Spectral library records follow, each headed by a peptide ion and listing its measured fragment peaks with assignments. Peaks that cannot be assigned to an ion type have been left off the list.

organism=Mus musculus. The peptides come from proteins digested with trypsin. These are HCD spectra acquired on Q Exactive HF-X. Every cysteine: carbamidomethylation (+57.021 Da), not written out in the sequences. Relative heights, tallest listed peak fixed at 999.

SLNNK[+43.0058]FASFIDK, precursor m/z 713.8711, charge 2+
'120.081' '343' = immonium F
'129.102' '331' = y1-H2O
'147.113' '286' = y1
'173.129' '999' = a2
'201.124' '438' = b2
'262.140' '498' = y2
'375.225' '242' = y3
'429.210' '117' = b4
'522.294' '190' = y4
'583.285' '152' = b5-NH3
'609.331' '255' = y5
'680.364' '576' = y6
'827.432' '988' = y7
'981.501' '150' = y8-NH3
'1095.545' '167' = y9-NH3
'1209.590' '150' = y10-NH3
Posterior probability: 90%

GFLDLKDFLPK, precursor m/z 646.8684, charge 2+
'120.081' '678' = immonium F
'129.102' '411' = y1-H2O
'147.113' '236' = y1
'177.103' '394' = a2
'205.097' '303' = b2
'226.155' '170' = y2-H2O
'244.166' '999' = y2
'433.210' '167' = b4
'544.822' '208' = y9 2+
'747.442' '133' = y6
'860.522' '150' = y7
'936.477' '142' = b8
'975.552' '237' = y8
'1049.565' '187' = b9
Posterior probability: 99%

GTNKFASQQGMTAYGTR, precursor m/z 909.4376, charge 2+
'141.066' '110' = b2-H2O
'175.120' '112' = y1
'243.145' '304' = NK internal
'255.109' '139' = b3-H2O
'273.120' '106' = b3
'333.189' '286' = y3
'383.204' '96' = b4-H2O
'401.215' '321' = b4
'496.250' '133' = y4
'530.272' '325' = b5-H2O
'548.282' '569' = b5
'567.288' '182' = y5
'619.321' '351' = b6
'668.332' '212' = y6
'773.379' '252' = y14 2+
'830.404' '116' = y15 2+
'830.911' '146' = y15 2+ isotope
'856.405' '524' = y8
'900.431' '332' = precursor-H2O 2+
'900.921' '794' = precursor-NH3 2+
'984.459' '411' = y9
'1112.522' '241' = y10
'1199.545' '733' = y11
'1270.585' '999' = y12
'1417.653' '787' = y13
Posterior probability: 99%